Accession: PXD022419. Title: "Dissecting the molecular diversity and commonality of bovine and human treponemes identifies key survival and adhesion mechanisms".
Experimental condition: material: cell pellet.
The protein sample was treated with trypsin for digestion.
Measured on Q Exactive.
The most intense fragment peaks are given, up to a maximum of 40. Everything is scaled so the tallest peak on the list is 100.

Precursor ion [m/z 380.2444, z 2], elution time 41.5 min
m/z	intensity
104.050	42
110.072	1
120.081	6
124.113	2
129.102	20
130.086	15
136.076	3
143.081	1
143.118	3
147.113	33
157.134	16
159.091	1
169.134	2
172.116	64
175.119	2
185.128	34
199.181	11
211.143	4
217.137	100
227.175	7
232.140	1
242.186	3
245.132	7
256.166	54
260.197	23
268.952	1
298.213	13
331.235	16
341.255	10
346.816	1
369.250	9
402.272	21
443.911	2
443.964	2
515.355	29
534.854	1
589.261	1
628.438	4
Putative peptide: MIIAAIK
Certainty: possible, 50%
Could also be: MILAALK, possible, 50%
Neutral mass: 758.474 Da
Fragment ions (first sequence): y1-H2O (129.102), y1-NH3 (130.086), int(AA) (143.081), y1 (147.113), int(IA-CO) (157.134), int(IA) (185.128), int(II-CO) (199.181), a2 (217.137), int(II) (227.175), y2-H2O (242.186), b2 (245.132), int(IAA) (256.166), y2 (260.197), int(IIA) (298.213), y3 (331.235), int(IIAA) (369.250), y4 (402.272), y5 (515.355), y6 (628.438)